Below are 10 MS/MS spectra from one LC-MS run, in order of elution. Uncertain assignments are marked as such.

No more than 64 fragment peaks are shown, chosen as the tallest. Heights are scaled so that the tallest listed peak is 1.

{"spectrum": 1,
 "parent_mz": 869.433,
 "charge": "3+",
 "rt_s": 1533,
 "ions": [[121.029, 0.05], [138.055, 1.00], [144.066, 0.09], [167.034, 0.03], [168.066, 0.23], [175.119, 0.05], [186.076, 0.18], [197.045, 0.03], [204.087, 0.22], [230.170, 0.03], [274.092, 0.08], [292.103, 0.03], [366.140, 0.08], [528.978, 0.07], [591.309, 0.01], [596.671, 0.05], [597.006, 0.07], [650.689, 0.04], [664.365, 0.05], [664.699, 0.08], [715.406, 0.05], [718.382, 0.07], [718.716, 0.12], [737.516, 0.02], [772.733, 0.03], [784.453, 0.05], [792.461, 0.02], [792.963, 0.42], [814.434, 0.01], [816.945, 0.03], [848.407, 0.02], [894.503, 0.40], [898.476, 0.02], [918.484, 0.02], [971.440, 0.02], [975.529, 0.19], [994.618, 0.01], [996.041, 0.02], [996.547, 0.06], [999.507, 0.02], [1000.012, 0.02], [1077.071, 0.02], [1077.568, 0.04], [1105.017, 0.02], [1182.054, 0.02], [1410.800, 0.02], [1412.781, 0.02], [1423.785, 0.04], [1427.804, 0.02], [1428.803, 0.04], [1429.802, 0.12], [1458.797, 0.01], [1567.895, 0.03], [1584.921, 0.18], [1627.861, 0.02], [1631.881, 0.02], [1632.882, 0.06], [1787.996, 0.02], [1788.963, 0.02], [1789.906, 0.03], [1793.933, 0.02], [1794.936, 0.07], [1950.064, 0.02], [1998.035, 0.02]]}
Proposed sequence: no peptide assigned

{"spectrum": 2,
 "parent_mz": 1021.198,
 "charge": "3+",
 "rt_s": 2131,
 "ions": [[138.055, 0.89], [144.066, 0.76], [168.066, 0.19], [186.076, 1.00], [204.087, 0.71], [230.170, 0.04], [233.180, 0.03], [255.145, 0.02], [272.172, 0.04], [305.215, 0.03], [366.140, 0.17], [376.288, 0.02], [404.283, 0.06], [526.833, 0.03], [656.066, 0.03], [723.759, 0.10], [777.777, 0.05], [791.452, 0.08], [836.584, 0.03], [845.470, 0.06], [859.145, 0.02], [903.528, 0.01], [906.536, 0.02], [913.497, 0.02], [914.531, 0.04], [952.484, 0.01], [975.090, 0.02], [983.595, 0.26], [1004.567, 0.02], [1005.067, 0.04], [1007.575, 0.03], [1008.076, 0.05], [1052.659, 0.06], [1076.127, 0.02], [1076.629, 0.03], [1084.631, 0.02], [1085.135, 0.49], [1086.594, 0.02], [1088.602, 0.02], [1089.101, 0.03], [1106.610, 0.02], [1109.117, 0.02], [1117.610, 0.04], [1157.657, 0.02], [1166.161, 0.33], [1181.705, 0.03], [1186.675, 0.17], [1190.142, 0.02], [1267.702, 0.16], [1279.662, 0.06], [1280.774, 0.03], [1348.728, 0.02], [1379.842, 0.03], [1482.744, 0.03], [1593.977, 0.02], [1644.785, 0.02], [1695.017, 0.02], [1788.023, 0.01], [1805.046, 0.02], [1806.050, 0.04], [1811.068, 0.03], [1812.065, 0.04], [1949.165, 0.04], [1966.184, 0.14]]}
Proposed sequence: (+304.21)-VK(+304.21)TDEVVTLTPR and O-linked sugar of composition HexNAc3Hex3 (+1095.397 Da), position not fixed by the fragments
Confidence: highly likely, 90%
Identified fragments: 138.055 ox HexNAc fragment, 144.066 ox HexNAc fragment, 168.066 ox HexNAc-2H2O, 186.076 ox HexNAc-H2O, 204.087 ox HexNAc, 255.145 y2-NH3, 272.172 y2, 305.215 intact tag, 366.140 ox HexHexNAc, 376.288 a1, 404.283 b1, 526.833 b4++, 656.066 Y0+++, 723.759 Y1+++, 836.584 b2, 914.531 y8, 983.595 Y0++, 1052.659 b4, 1085.135 Y1++, 1181.705 b5, 1280.774 b6, 1379.842 b7, 1593.977 b9, 1695.017 b10, 1966.184 Y0

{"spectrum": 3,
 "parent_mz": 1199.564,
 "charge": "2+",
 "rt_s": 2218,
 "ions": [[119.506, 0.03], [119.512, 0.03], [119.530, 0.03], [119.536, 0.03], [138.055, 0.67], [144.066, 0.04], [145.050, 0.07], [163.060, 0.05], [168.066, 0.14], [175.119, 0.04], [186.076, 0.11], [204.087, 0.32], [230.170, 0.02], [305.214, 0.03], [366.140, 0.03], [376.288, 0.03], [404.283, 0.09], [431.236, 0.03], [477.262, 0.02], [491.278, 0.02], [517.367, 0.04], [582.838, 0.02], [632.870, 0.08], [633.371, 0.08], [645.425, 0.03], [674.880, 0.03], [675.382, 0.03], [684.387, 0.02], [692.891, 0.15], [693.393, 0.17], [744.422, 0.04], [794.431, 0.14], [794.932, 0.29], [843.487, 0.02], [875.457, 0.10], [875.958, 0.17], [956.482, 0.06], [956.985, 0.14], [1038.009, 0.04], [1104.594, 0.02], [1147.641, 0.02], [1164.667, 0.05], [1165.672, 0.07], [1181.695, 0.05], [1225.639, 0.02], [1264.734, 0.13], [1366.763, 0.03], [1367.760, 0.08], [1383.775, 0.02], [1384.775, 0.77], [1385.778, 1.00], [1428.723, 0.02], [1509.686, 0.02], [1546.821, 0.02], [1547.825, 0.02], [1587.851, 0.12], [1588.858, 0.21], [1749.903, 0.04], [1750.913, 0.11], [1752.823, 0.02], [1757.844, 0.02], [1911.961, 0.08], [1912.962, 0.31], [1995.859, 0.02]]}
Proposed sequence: (+304.21)-VIQTFN(+1216.42)R
Confidence: highly likely, 90%
Share of listed intensity explained: 69%; Organism: Homo sapiens
Identified fragments: 138.055 ox HexNAc fragment, 144.066 ox HexNAc fragment, 168.066 ox HexNAc-2H2O, 175.119 y1, 186.076 ox HexNAc-H2O, 204.087 ox HexNAc, 305.214 intact tag, 366.140 ox HexHexNAc, 376.288 a1, 404.283 b1, 517.367 b2, 645.425 b3, 692.891 Y1++, 693.393 Y1++ iso1, 794.431 Y2++, 875.457 Y3++, 875.958 Y3++ iso1, 956.482 Y4++, 1181.695 Y0, 1384.775 Y1, 1385.778 Y1 iso1, 1587.851 Y2, 1588.858 Y2 iso1, 1749.903 Y3, 1911.961 Y4

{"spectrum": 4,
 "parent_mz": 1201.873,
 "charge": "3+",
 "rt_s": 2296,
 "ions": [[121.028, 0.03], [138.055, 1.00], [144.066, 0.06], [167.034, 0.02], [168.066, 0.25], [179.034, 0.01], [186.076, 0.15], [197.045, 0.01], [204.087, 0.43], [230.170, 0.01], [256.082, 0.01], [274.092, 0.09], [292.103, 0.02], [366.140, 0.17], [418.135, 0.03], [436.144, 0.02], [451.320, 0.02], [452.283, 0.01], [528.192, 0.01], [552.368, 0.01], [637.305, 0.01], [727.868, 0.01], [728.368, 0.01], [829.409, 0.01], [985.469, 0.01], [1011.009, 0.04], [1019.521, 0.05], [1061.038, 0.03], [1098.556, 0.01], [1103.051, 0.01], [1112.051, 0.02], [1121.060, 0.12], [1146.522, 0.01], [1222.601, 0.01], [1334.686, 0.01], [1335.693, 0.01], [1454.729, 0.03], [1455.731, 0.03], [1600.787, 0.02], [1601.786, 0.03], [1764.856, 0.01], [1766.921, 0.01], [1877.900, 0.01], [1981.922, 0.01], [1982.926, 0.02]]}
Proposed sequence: (+304.21)-FGTC(+57.02)SQLC(+57.02)NNTK(+304.21) plus an N-glycan near 1566 Da; its composition is open
Confidence: highly likely, 90%
Identified fragments: 138.055 ox HexNAc fragment, 144.066 ox HexNAc fragment, 168.066 ox HexNAc-2H2O, 186.076 ox HexNAc-H2O, 204.087 ox HexNAc, 366.140 ox HexHexNAc, 451.320 y1, 452.283 b1, 528.192 ox Hex2HexNAc, 552.368 y2, 985.469 b6, 1019.521 Y0++, 1098.556 b7, 1121.060 Y1++, 1222.601 Y2++

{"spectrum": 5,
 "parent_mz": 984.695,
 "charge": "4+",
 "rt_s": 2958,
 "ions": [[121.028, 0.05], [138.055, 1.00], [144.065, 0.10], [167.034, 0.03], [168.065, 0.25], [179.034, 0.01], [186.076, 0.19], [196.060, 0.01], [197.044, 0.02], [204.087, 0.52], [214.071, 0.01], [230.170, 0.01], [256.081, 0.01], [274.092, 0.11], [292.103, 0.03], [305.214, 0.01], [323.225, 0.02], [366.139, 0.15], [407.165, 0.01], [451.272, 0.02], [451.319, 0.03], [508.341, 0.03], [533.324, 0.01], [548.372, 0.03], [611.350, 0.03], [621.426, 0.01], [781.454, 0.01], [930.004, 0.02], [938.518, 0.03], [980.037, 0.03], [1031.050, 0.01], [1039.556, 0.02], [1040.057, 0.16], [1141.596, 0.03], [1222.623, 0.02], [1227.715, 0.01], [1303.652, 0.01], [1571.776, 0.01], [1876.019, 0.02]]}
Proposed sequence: (+304.21)-LDNYSTQELGK(+304.21) carrying about 2060 Da of N-glycan of unsettled composition
Confidence: highly likely, 90%
Identified fragments: 138.055 ox HexNAc fragment, 144.065 ox HexNAc fragment, 168.065 ox HexNAc-2H2O, 186.076 ox HexNAc-H2O, 204.087 ox HexNAc, 274.092 ox NeuAc-H2O, 292.103 ox NeuAc, 305.214 intact tag, 366.139 ox HexHexNAc, 451.319 y1, 508.341 y2, 533.324 b2, 621.426 y3, 938.518 Y0++, 1040.057 Y1++, 1141.596 Y2++, 1222.623 Y3++, 1303.652 Y4++, 1876.019 Y0

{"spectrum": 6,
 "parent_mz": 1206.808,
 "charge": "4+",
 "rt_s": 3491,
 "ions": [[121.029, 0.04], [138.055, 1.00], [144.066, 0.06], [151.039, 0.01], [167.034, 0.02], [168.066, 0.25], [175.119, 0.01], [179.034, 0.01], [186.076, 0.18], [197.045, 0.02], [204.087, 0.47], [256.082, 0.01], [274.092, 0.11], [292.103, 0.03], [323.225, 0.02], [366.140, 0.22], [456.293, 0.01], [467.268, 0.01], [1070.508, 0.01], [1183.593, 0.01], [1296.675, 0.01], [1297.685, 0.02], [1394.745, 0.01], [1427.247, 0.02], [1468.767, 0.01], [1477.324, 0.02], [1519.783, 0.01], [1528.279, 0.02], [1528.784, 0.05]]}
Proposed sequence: no reliable match

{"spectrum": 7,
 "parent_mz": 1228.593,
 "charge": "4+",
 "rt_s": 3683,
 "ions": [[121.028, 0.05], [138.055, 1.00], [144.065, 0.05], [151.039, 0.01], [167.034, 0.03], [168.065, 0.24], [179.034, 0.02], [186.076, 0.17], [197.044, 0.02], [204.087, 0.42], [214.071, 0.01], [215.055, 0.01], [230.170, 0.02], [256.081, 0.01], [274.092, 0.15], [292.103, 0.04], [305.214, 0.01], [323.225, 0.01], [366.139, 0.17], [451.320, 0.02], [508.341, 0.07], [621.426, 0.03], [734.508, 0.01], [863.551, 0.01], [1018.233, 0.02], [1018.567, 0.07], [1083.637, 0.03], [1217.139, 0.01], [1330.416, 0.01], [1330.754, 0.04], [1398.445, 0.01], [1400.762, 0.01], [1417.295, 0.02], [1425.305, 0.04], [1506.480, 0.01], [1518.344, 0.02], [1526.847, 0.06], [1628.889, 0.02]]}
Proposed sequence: (+304.21)-DIK(+304.21)EAGNITTDGYEILGK(+304.21), glycosylated (about 2061 Da of glycan, composition uncertain), taking the precursor as the M+1 isotope peak
Confidence: highly likely, 90%
Identified fragments: 138.055 ox HexNAc fragment, 144.065 ox HexNAc fragment, 168.065 ox HexNAc-2H2O, 186.076 ox HexNAc-H2O, 204.087 ox HexNAc, 305.214 intact tag, 366.139 ox HexHexNAc, 451.320 y1, 508.341 y2, 621.426 y3, 734.508 y4, 863.551 y5, 1018.233 Y1+++, 1018.567 Y1+++ iso1, 1083.637 y7, 1400.762 y10, 1425.305 Y0++, 1526.847 Y1++

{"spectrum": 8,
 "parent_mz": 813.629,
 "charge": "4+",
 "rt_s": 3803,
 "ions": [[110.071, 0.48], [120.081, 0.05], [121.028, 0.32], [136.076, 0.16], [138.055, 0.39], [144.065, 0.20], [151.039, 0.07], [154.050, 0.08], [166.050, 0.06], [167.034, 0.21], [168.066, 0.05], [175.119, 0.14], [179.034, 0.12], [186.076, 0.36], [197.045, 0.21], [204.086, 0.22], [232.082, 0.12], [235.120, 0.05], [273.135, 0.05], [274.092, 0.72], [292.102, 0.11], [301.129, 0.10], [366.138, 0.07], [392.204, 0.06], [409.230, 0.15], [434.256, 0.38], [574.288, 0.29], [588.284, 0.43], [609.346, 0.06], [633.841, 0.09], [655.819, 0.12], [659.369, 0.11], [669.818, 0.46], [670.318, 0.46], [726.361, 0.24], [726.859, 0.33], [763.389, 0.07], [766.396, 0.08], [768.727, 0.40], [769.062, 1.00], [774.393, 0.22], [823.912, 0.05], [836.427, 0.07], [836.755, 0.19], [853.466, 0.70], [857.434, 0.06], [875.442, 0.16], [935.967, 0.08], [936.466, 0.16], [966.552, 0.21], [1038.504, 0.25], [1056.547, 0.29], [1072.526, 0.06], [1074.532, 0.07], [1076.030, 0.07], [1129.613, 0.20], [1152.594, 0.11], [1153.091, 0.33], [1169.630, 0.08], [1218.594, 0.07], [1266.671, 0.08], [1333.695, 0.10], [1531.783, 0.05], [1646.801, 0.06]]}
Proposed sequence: (+304.21)-EPQDTYHYLPFSLPHR plus O-linked sugar of composition HexNAc1Hex1NeuAc2 (+947.323 Da), site not determined
Confidence: highly likely, 90%
Identified fragments: 110.071 immonium H, 120.081 immonium F, 136.076 immonium Y, 138.055 ox HexNAc fragment, 144.065 ox HexNAc fragment, 168.066 ox HexNAc-2H2O, 175.119 y1, 186.076 ox HexNAc-H2O, 204.086 ox HexNAc, 235.120 internal-PH, 273.135 internal-YH-CO, 274.092 ox NeuAc-H2O, 292.102 ox NeuAc, 301.129 internal-YH, 366.138 ox HexHexNAc, 392.204 y3-NH3, 409.230 y3, 434.256 b1, 588.284 b7++, 609.346 y5, 633.841 y10++, 659.369 b3, 669.818 b8++, 670.318 b8++ iso1, 726.361 b9++, 726.859 b9++ iso1, 768.727 Y0+++, 769.062 Y0+++ iso1, 774.393 b4, 853.466 y7, 857.434 b5-H2O, 875.442 b5, 935.967 y15++, 936.466 y15++ iso1, 966.552 y8, 1038.504 b6, 1129.613 y9, 1152.594 Y0++, 1266.671 y10

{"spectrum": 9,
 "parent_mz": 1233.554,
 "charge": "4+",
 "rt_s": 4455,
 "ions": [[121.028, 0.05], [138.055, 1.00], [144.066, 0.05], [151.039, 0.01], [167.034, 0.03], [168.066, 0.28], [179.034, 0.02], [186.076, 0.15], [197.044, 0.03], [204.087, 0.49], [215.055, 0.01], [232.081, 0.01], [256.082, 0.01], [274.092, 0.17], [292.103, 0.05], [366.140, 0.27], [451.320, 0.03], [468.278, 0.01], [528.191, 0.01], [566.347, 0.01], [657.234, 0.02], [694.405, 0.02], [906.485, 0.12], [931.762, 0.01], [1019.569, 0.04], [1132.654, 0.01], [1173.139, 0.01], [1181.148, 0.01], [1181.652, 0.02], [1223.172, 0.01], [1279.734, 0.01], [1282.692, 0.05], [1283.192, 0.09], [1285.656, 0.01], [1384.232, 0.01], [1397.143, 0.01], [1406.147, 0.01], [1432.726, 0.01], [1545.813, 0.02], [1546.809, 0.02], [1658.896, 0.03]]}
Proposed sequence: (+304.21)-YTGN(+2569.90)ASALFILPDQDK(+304.21)
Confidence: highly likely, 90%
Share of listed intensity explained: 89%; Organism: Homo sapiens
Identified fragments: 138.055 ox HexNAc fragment, 144.066 ox HexNAc fragment, 168.066 ox HexNAc-2H2O, 186.076 ox HexNAc-H2O, 204.087 ox HexNAc, 274.092 ox NeuAc-H2O, 292.103 ox NeuAc, 366.140 ox HexHexNAc, 451.320 y1, 468.278 b1, 528.191 ox Hex2HexNAc, 566.347 y2, 657.234 ox HexHexNAcNeuAc, 694.405 y3, 906.485 y5, 1019.569 y6, 1132.654 y7, 1181.148 Y0++, 1181.652 Y0++ iso1, 1282.692 Y1++, 1283.192 Y1++ iso1, 1384.232 Y2++

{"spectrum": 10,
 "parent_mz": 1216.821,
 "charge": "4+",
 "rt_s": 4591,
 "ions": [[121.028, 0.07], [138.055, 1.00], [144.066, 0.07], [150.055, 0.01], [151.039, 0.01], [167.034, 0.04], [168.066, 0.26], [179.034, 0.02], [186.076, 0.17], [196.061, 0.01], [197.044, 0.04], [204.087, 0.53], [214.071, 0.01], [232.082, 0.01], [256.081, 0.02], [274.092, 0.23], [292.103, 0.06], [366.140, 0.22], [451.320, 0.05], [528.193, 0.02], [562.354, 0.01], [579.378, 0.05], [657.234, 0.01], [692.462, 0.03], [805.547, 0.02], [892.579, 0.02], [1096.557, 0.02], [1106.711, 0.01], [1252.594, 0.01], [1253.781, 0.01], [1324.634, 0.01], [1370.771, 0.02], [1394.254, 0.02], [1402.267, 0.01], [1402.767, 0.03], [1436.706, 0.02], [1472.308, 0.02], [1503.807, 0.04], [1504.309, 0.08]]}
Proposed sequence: (+304.21)-QM(+15.99)GGNTNTGAALNFTLSLLQK(+304.21) with an N-glycan of about 2061 Da, composition not settled
Confidence: highly likely, 90%
Identified fragments: 138.055 ox HexNAc fragment, 144.066 ox HexNAc fragment, 168.066 ox HexNAc-2H2O, 186.076 ox HexNAc-H2O, 204.087 ox HexNAc, 366.140 ox HexHexNAc, 451.320 y1, 528.193 ox Hex2HexNAc, 562.354 y2-NH3, 579.378 y2, 692.462 y3, 805.547 y4, 892.579 y5, 1106.711 y7, 1252.594 b10, 1253.781 y8, 1402.267 Y0++, 1402.767 Y0++ iso1, 1436.706 b12, 1503.807 Y1++, 1504.309 Y1++ iso1

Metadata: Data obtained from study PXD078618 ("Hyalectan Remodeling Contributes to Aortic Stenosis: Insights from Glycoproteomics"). Sample: Homo sapiens. Glycoproteomic profiling of human aortic valve leaflets to study extracellular matrix and proteoglycan (hyalectan) remodeling in calcific aortic valve disease. Control valves from transplant donors were compared with noncalcified and calcified regions of diseased valves, multiplexed by TMTpro labelling with a pooled reference channel. Guanidine HCl extracts of valve leaflets; reduction, alkylation, trypsin/LysC digestion, C18 cleanup, TMTpro 16plex labelling, HILIC-Z glycopeptide enrichment into 16 fractions; nanoLC C18 on Orbitrap Ascend with HCD-alt-EThcD. Sample details: material: aortic valve leaflet; extract: guanidine HCl extract, glycopeptide enriched (HILIC-Z); multiplexed groups: control valve, noncalcified and calcified regions of diseased valve, pooled reference. Digest: trypsin. The instrument was Orbitrap Ascend, and the fragmentation method was HCD.